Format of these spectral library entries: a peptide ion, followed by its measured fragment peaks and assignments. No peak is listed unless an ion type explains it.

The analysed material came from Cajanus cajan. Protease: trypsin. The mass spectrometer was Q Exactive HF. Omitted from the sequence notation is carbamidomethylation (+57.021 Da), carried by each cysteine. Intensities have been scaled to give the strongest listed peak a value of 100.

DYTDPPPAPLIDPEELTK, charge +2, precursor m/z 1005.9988
136.076(8) = imm(Y)
147.113(7) = y1
167.118(7) = PP-CO internal
195.113(12) = PP internal
211.144(8) = PL internal
213.087(10) = DP internal
248.161(16) = y2
251.103(50) = a2
266.150(18) = PPA internal
279.098(19) = b2
356.145(8) = PEE internal
361.244(10) = y3
362.133(7) = b3-H2O
363.202(33) = PPPA internal
439.256(13) = PLID internal
469.230(6) = PEEL internal
477.162(6) = b4-H2O
490.287(8) = y4
577.818(16) = y10++
589.372(7) = PPAPLI internal
592.225(6) = b5
710.390(95) = y13++
716.383(100) = y6
758.917(55) = y14++
831.409(17) = y7
857.371(9) = b8
944.493(12) = y8
1154.630(59) = y10
1225.669(12) = y11
1322.720(53) = y12
1419.772(35) = y13
1516.824(19) = y14
Confidence in the match: confident

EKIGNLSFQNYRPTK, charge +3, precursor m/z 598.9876
130.087(25) = y1-NH3
136.076(27) = imm(Y)
147.113(41) = y1
172.072(28) = GN internal
240.134(100) = b2-H2O
285.156(51) = IGN internal
345.214(28) = y3
353.219(18) = b3-H2O
371.229(26) = b3
501.315(30) = y4
627.335(16) = y10++
664.379(35) = y5
712.868(22) = y12++
769.411(25) = y13++
778.423(80) = y6
889.451(36) = y7-NH3
906.479(69) = y7
1053.547(54) = y8
1123.556(16) = y9-NH3
1140.580(87) = y9
Confidence in the match: confident

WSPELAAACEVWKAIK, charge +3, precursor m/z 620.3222
130.086(26) = y1-NH3
147.113(23) = y1
159.091(100) = imm(W)
246.123(22) = a2
260.197(18) = y2
274.119(20) = b2
340.186(69) = PEL internal
459.329(24) = y4
553.300(27) = PELAAA internal
645.406(38) = y5
873.529(29) = y7
1033.553(26) = y8
1104.578(32) = y9
1175.627(57) = y10
1246.663(36) = y11
Confidence in the match: confident